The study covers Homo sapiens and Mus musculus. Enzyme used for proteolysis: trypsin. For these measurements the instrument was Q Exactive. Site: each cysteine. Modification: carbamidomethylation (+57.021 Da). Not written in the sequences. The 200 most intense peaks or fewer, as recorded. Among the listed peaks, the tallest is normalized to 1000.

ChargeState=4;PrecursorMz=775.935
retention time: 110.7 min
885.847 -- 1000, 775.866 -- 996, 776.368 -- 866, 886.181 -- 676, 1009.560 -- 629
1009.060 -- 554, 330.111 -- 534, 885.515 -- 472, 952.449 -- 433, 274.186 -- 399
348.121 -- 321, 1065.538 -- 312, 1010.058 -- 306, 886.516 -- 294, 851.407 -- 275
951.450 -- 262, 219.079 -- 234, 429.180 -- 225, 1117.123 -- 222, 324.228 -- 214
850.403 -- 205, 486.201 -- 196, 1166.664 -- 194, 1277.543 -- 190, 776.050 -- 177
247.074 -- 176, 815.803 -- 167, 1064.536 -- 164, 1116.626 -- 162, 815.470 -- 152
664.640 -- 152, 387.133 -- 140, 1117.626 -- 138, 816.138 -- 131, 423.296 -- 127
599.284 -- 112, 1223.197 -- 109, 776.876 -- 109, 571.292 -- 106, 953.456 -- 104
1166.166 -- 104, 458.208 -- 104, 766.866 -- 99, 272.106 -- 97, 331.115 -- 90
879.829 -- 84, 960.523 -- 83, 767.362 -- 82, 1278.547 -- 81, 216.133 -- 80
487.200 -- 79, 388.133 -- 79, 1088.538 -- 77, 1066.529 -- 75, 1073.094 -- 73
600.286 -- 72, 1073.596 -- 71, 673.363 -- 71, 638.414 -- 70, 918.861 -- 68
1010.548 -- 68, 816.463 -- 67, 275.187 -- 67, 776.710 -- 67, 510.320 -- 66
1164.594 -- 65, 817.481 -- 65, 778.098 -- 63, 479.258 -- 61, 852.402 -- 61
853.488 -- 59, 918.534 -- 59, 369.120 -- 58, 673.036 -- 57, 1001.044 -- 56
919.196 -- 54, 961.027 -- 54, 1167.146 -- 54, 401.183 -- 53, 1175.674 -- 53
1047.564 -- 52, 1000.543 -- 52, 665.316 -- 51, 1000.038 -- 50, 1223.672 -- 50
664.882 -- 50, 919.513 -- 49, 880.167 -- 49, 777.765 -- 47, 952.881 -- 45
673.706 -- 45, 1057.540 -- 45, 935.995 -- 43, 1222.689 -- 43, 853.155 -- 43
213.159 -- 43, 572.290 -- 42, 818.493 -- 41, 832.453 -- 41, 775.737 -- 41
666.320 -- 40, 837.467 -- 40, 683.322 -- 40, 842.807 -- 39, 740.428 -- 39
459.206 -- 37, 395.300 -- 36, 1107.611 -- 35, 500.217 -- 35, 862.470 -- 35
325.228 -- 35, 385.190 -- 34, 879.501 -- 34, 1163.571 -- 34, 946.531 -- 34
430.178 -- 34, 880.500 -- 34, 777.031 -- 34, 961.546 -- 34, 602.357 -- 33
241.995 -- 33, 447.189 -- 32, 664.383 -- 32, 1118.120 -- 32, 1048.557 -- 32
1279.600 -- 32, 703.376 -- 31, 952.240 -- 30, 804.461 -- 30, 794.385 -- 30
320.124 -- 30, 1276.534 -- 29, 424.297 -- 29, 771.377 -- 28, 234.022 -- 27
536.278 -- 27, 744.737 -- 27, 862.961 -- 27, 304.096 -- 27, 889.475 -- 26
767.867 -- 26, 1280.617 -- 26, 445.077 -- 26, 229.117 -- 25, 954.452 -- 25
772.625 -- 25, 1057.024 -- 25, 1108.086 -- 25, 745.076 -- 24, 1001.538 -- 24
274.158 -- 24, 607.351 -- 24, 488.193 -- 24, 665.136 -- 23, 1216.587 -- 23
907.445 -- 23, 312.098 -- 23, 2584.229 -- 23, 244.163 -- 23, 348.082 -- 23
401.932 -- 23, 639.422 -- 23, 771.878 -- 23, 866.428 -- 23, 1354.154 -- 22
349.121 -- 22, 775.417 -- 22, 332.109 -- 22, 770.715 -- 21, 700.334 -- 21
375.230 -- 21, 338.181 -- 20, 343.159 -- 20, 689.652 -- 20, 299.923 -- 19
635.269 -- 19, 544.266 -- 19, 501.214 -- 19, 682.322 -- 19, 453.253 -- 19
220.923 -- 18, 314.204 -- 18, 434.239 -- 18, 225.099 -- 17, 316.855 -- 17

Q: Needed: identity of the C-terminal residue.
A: K, lysine.

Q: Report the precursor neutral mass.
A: 3099.711 Da, the result of (m/z minus 1.00728) times 4.

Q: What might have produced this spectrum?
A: DMTVPILVSKPPVFTGKDKTEPIKGFQK - 99%

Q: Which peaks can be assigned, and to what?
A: a_2 at 219.079, b_2 at 247.074, a_3 at 320.124, internal PIL at 324.228, internal PIL+i at 325.228, b_3-H2O at 330.111, b_3-H2O+i at 331.115, b_3 at 348.121, b_3+i at 349.121, internal VPIL at 423.296, internal VPIL+i at 424.297, b_4-H2O at 429.180, internal FTGK at 434.239, b_4 at 447.189, y_4 at 479.258, y_5 at 607.351, y_18^3 at 673.036, y_20^3 at 744.737, y_20^3+i at 745.076, y_21^3 at 777.765, y_21^3+i at 778.098, b_15-H2O^2 at 804.461, y_22^3 at 815.470, y_22^3+i at 815.803, y_22^3+2i at 816.138, y_7 at 817.481, y_23^3 at 853.155, y_23^3+i at 853.488, y_15^2 at 862.470, y_24^3 at 885.515, y_24^3+i at 885.847, y_24^3+2i at 886.181, y_24^3+3i at 886.516, y_25^3 at 918.534, y_25^3+i at 918.861, y_25^3+2i at 919.196, y_8 at 946.531, y_17^2 at 960.523, y_17^2+i at 961.027, y_18-H2O^2 at 1000.038, y_18-H2O^2+i at 1000.543, y_18-H2O^2+2i at 1001.044, y_18-H2O^2+3i at 1001.538, y_18^2 at 1009.060, y_18^2+i at 1009.560, y_18^2+2i at 1010.058, y_9 at 1047.564, y_19^2 at 1073.094, y_19^2+i at 1073.596, y_20-H2O^2 at 1107.611, y_20-NH3^2 at 1108.086, y_20^2 at 1116.626, y_20^2+i at 1117.123, y_20^2+2i at 1117.626, y_20^2+3i at 1118.120, y_21^2 at 1166.166, y_21^2+i at 1166.664, y_10 at 1175.674, y_22^2 at 1222.689, y_22^2+i at 1223.197

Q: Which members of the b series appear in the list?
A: b2, b3 and b4.